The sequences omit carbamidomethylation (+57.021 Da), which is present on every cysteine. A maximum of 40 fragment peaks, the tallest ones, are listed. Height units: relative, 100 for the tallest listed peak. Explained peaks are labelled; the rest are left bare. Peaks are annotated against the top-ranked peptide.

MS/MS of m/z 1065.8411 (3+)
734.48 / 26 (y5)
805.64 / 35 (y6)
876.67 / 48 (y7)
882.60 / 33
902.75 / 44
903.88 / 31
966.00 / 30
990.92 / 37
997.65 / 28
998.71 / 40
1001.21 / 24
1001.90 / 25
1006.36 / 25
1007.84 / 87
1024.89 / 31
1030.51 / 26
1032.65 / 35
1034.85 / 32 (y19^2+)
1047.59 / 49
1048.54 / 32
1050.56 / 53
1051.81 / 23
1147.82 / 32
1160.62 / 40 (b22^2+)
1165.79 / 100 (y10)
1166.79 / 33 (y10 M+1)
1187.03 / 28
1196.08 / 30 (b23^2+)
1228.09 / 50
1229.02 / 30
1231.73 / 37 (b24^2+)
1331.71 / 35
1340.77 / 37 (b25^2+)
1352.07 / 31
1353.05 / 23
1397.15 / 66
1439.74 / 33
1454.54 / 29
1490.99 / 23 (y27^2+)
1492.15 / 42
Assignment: SQGLEAEFHELDVSSSQSVSAMAAW(+31.99)LQQK (about even, 40%)

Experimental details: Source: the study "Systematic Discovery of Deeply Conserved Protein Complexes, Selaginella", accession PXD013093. Taxonomy: Selaginella moellendorffii. Sample conditions: run type: fraction series; material: green tissue; extract: native protein extract, size exclusion chromatography; fraction: SEC fraction 30. Digested with trypsin. Data acquired on Orbitrap Fusion Lumos. Fragment m/z values are accurate only to about 0.5.